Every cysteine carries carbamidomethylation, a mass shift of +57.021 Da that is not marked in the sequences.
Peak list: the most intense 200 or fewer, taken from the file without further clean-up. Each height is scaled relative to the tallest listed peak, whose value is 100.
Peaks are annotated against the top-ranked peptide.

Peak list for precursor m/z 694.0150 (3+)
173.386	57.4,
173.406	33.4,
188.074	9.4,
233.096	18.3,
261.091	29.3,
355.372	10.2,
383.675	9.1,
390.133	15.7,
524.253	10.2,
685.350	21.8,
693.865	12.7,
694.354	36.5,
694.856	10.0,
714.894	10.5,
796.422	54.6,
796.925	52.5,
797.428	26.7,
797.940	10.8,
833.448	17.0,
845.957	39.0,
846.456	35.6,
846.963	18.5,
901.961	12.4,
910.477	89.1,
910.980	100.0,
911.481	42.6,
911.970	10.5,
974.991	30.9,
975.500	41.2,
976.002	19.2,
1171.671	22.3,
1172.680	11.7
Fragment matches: 233.096 is a2, 261.091 is b2, 390.133 is b3, 714.894 is y12 2+, 796.422 is y13 2+, 796.925 is y13 2+ iso1, 797.428 is y13 2+ iso2, 833.448 is y7, 845.957 is y14 2+, 846.456 is y14 2+ iso1, 846.963 is y14 2+ iso2, 901.961 is y15-NH3 2+, 910.477 is y15 2+, 910.980 is y15 2+ iso1, 911.481 is y15 2+ iso2, 974.991 is y16 2+, 975.500 is y16 2+ iso1, 976.002 is y16 2+ iso2, 1171.671 is y10, 1172.680 is y10 iso1
Sequences that fit:
1. MQ[Deamidated]EVYQEPIKESLVTER - fairly confident, 90%
Modifications: deamidation on Q2; Theoretical neutral mass: 2079.0194 Da; Bonds covered: 7 of 16; Protein: Putative oxidoreductase (FEAC_05060, A0A0D8FWX2); Location: 107-123; Species: Ferrimicrobium acidiphilum; Observed mass: 2079.023 Da; Stretches of unproven order: Q6-E7, P8-K10, E11-R17

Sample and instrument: The sample analysed here came from Ferrimicrobium acidiphilum DSM 19497. Recorded for this sample: run type: fraction series; strain: DSM 19497; material: cells; fraction: basic reverse phase fraction 05. Protein cleavage by trypsin. Acquisition details: instrument Orbitrap Fusion, fragmentation HCD.